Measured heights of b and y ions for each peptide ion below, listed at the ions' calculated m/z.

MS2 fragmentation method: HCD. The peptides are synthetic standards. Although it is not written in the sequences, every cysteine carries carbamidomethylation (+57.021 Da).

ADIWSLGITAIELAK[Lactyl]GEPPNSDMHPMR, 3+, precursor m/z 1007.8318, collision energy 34
175.119|19 "y1+"
300.155|13 "b3+"
403.212|26 "y3+"
540.271|8 "y4+"
573.267|9 "b5+"
591.263|28 "y10++"
671.312|10 "y5+"
873.371|6 "y7+"
1084.466|12 "y9+"
1181.519|100 "y10+"
1310.562|8 "y11+"
1367.583|32 "y12+"
1567.699|14 "y13+"
1638.736|14 "y14+"
1751.820|6 "y15+"
1880.863|6 "y16+"

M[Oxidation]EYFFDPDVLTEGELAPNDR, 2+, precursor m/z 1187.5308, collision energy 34
175.119|72 "y1+"
277.085|34 "b2+"
440.149|56 "b3+"
501.242|48 "y4+"
572.279|8 "y5+"
587.217|8 "b4+"
685.363|9 "y6+"
871.427|14 "y8+"
1000.469|11 "y9+"
1101.517|17 "y10+"
1214.601|25 "y11+"
1525.749|100 "y14+"
1640.776|14 "y15+"
1787.845|13 "y16+"

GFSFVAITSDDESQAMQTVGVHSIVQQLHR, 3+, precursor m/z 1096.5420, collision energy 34
175.119|68 "y1+"
205.097|26 "b2+"
292.129|63 "b3+"
312.178|27 "y2+"
425.262|22 "y3+"
439.198|11 "b4+"
538.266|12 "b5+"
553.320|8 "y4+"
609.303|20 "b6+"
681.379|34 "y5+"
780.448|45 "y6+"
823.435|23 "b8+"
866.967|15 "y15++"
893.532|14 "y7+"
980.564|51 "y8+"
1010.031|19 "y18++"
1025.494|18 "b10+"
1074.553|9 "y19++"
1117.623|61 "y9+"
1132.066|17 "y20++"
1216.691|13 "y10+"
1233.095|14 "y22++"
1273.712|100 "y11+"
1283.619|34 "y23++"
1340.161|19 "y24++"
1372.781|21 "y12+"
1375.680|24 "y25++"
1473.828|26 "y13+"
1686.732|12 "b16+"
1732.927|16 "y15+"
1803.965|9 "y16+"

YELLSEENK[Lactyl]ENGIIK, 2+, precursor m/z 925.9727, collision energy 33
147.113|11 "y1+"
260.197|13 "y2+"
293.113|100 "b2+"
406.197|23 "b3+"
430.302|7 "y4+"
544.345|16 "y5+"
673.388|9 "y6+"
873.504|6 "y7+"
987.547|10 "y8+"
1116.589|7 "y9+"
1245.632|8 "y10+"
1332.664|27 "y11+"
1445.748|6 "y12+"
1558.832|3 "y13+"

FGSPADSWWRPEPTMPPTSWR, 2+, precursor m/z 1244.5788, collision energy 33
175.119|26 "y1+"
743.383|33 "y6+"
957.459|100 "y15++"
1072.524|27 "y9+"
1099.018|10 "y18++"
1190.538|7 "b10+"
1298.620|35 "y11+"
1416.633|17 "b12+"
1745.774|11 "b15+"

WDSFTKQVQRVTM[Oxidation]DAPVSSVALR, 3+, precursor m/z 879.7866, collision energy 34
175.119|79 "y1+"
288.203|11 "y2+"
359.240|36 "y3+"
458.309|38 "y4+"
496.745|11 "b8++"
632.373|11 "y6+"
731.441|100 "y7+"
759.409|31 "y14++"
1051.573|12 "y19++"
1120.542|75 "b9+"
1125.107|32 "y20++"

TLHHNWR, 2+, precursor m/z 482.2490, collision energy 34
175.119|100 "y1+"
215.139|4 "b2+"
352.198|4 "b3+"
361.198|3 "y2+"
475.241|6 "y3+"

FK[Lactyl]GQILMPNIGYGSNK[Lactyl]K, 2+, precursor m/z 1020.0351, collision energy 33
147.113|3 "y1+"
347.229|5 "y2+"
348.192|45 "b2+"
405.213|15 "b3+"
461.272|10 "y3+"
533.272|19 "b4+"
548.304|7 "y4+"
605.325|21 "y5+"
646.356|9 "b5+"
759.440|4 "b6+"
768.389|10 "y6+"
825.410|40 "y7+"
890.480|2 "b7+"
938.494|9 "y8+"
1052.537|4 "y9+"
1149.590|100 "y10+"
1280.630|31 "y11+"
1393.714|21 "y12+"
1506.798|10 "y13+"
1691.879|6 "y15+"

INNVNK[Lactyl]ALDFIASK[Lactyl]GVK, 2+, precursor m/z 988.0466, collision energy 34
147.113|13 "y1+"
228.134|89 "b2+"
246.181|5 "y2+"
303.203|27 "y3+"
342.177|96 "b3+"
441.246|20 "b4+"
461.274|2 "y8++"
503.319|36 "y4+"
555.289|16 "b5+"
590.351|62 "y5+"
661.388|74 "y6+"
755.405|12 "b6+"
774.472|27 "y7+"
826.442|8 "b7+"
921.540|48 "y8+"
939.526|2 "b8+"
1036.567|72 "y9+"
1054.553|2 "b9+"
1149.651|79 "y10+"
1201.621|2 "b10+"
1220.688|100 "y11+"
1385.742|12 "b12+"
1420.805|34 "y12+"
1534.848|58 "y13+"
1633.916|7 "y14+"
1747.959|2 "y15+"

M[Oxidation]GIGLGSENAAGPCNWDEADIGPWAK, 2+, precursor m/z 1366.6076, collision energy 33
147.113|13 "y1+"
218.150|18 "y2+"
318.148|32 "b3+"
375.170|23 "b4+"
501.282|49 "y4+"
558.303|100 "y5+"
671.388|43 "y6+"
786.414|22 "y7+"
986.494|16 "y9+"
1101.521|20 "y10+"

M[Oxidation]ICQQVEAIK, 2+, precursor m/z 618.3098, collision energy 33
147.113|100 "y1+"
260.197|35 "y2+"
261.127|59 "b2+"
331.234|58 "y3+"
460.277|76 "y4+"
559.345|59 "y5+"
687.404|56 "y6+"
815.462|66 "y7+"